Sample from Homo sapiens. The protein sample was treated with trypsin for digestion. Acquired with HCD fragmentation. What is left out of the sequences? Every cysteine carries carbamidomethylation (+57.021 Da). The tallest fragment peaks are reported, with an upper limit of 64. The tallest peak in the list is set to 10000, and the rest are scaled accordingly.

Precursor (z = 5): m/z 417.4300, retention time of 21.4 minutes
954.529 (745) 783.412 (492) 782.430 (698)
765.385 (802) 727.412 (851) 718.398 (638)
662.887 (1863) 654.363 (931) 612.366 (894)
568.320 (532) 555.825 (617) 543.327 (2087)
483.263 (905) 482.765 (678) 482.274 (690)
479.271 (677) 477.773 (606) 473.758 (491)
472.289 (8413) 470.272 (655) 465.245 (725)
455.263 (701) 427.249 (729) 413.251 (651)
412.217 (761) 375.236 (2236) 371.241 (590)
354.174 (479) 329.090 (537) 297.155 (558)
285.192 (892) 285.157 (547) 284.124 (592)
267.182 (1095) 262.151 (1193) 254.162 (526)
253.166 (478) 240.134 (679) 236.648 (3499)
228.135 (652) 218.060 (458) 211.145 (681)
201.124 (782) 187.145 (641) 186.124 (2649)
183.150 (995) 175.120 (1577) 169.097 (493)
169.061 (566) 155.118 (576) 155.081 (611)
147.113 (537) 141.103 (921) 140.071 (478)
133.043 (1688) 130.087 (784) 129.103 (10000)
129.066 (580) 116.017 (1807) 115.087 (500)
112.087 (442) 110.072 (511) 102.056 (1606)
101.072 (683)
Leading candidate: GKVQGCETLRPGEKAPLSR [strong]
Formula: C87H151N29O28S
Theoretical neutral mass: 2082.1004 Da
Precursor error: +6.3 ppm
Share of listed intensity explained: 60%
Cleavages seen: 14 of 18
From protein: Semaphorin-4A (SEMA4A, Q9H3S1)
Location: 714-732
Species: Homo sapiens
What each peak is: 175.120 y1, 262.151 y2, 375.236 y3, 472.289 y4, 236.648 y4^2+, 543.327 y5, 954.529 y9, 477.773 y9^2+, 555.825 y10^2+, 612.366 y11^2+, 662.887 y12^2+, 727.412 y13^2+, 186.124 b2, 285.192 b3, 413.251 b4, 470.272 b5, 455.263 y4-17, 228.135 y4-17^2+, 718.398 y13-18^2+, 169.097 b2-17, 267.182 b3-18, 155.081 PG internal, 183.150 PL-28 internal, 201.124 LS internal, 211.145 PL internal, 218.060 GC internal, 254.162 RP internal, 284.124 PGE internal, 285.157 VQG internal, 371.241 TLR internal, 412.217 PGEK internal, 101.072 immonium Q, 102.056 immonium E, 112.087 immonium R-17, 133.043 immonium C(cam)